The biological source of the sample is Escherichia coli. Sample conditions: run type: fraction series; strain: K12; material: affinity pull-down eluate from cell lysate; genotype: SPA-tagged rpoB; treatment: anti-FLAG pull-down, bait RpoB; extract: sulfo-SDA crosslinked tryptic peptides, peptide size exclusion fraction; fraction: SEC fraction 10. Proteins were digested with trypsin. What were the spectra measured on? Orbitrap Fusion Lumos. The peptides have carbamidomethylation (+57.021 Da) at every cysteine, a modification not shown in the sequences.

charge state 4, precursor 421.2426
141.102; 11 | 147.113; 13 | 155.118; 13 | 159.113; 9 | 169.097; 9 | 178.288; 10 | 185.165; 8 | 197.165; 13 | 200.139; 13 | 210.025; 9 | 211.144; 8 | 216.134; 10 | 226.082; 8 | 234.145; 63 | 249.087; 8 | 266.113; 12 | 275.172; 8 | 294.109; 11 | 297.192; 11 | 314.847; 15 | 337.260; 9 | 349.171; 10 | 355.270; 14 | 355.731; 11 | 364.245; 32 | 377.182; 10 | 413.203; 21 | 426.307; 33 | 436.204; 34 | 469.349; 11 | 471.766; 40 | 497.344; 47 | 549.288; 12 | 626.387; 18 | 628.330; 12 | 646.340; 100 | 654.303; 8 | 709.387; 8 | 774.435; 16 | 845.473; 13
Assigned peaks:
  646.340 y6+
  234.145 y2+
  497.344 b5+
  471.766 y9++
  436.204 y4+
  426.307 b4+
  413.203 PLSD internal
  626.387 b6+
  774.435 y7+
  314.847 y9+++
  355.270 b3+
  200.139 AK internal
  845.473 y8+
  147.113 y1+
  628.330 y6-H2O+
  549.288 y5+
  297.192 PAK internal
  141.102 PA-CO internal
  469.349 a5+
  349.171 y3+
  216.134 y2-H2O+
  337.260 b3-H2O+
  169.097 PA internal
  211.144 PL internal
Proposed sequence: KLIAAENPAKPLSDSK (prob. 99%)
Chemical formula: C74H128N20O24
Mass error: +0.2 ppm
Intensity explained: 75%
Bonds covered: 13 of 15
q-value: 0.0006
From protein: RNA polymerase sigma-54 factor (rpoN, P24255)
Location: 426-441
Observed mass: 1680.941 Da